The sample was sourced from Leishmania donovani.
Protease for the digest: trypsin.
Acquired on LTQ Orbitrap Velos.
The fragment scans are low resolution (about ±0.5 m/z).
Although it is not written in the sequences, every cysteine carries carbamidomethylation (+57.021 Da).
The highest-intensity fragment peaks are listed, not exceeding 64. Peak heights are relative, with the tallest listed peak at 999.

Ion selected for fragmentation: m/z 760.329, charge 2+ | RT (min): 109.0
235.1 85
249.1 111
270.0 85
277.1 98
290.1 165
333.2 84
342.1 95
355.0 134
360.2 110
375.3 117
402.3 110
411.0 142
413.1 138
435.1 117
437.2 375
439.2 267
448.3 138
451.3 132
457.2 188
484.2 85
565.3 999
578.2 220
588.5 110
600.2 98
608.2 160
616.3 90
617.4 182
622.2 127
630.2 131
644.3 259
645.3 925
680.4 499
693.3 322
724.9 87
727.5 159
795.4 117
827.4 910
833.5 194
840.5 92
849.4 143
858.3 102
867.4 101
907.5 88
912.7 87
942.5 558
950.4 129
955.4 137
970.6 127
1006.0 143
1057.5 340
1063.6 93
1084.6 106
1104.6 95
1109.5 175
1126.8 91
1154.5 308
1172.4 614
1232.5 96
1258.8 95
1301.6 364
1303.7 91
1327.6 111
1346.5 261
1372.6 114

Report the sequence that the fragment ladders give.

The precursor m/z of 760.329 at charge 2+ translates to a neutral mass of 1518.643 Da.

With water plus a proton (19.018) as the starting point, the y ladder from the C-terminus reads:
y2 290.1: +271.1 = possibly D + R (order not shown)
y3 437.2: +147.1 = F
y4 565.3: +128.1 = K/Q
y5 680.4: +115.1 = D
y6 827.4: +147.0 = F
y7 942.5: +115.1 = D
y8 1057.5: +115.0 = D
y9 1172.4: +114.9 = D
y10 1301.6: +129.2 = E
From the last y ion up to MH+: 218.1 = possibly A + F, or A + M(+15.99), or M + S (order not shown)

b ions, from the N-terminus, starting at a proton (1.007):
b ion 578.2: +577.2 = an unassigned stretch
b ion 693.3: +115.1 = D
b ion 955.4: +262.1 = possibly D + F, or D + M(+15.99), or M + M, or V + Y (order not shown)

Putting the steps together: <gap 218.1>EDDDFD(K/Q)F<gap 271.1>. This is not a full sequence.

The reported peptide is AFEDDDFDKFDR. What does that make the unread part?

218.1 Da is AF, whose residues add up to 218.106.
271.1 Da is DR, whose residues add up to 271.128.
Peptide mass: 1518.626 Da (calculated).

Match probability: 99%
Peaks accounted for: 290.1 [y2] | 435.1 [a4] | 437.2 [y3] | 565.3 [y4] | 578.2 [b5] | 680.4 [y5] | 693.3 [b6] | 724.9 [y11^2] | 827.4 [y6] | 942.5 [y7] | 955.4 [b8] | 1057.5 [y8] | 1172.4 [y9] | 1301.6 [y10] | 1327.6 [b11-18]